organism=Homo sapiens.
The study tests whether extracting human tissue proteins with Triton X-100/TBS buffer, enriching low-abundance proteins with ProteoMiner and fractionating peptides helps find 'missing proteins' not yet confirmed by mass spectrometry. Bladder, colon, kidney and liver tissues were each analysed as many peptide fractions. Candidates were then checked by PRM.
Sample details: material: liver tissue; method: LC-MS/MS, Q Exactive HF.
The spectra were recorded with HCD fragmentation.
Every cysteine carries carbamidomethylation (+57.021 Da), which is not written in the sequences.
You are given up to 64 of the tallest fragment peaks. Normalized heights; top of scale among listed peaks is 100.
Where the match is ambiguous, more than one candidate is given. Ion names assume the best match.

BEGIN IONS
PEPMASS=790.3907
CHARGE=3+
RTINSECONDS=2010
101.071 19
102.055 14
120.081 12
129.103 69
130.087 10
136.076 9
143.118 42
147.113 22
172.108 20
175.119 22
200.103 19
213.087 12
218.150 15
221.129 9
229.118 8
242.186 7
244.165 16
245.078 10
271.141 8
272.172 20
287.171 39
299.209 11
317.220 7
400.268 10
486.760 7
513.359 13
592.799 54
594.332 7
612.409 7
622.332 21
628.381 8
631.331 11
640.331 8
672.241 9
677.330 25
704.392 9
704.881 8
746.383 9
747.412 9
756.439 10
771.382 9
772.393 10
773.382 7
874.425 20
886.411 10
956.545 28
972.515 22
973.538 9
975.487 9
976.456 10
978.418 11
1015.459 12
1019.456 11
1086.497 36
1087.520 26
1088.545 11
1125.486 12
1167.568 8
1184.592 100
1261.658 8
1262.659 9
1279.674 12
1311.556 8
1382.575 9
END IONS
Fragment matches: 175.119 y1, 272.172 y2, 400.268 y3, 513.359 y4, 628.381 y5, 756.439 y6, 972.515 y8, 486.760 y8^2, 1184.592 y10, 592.799 y10^2, 242.186 b2, 299.209 b3, 771.382 b7, 886.411 b8, 1015.459 b9, 1086.497 b10, 1167.568 b11-H2O, 976.456 b18-H2O^2, 101.071 immonium Q, 102.055 immonium E
Assignment: LKGDVEEDEAVPDSEQDIKPR (confidence 99%)
Monoisotopic mass: 2368.1394 Da
Cleavages seen: 14 of 20
Protein's organism: Homo sapiens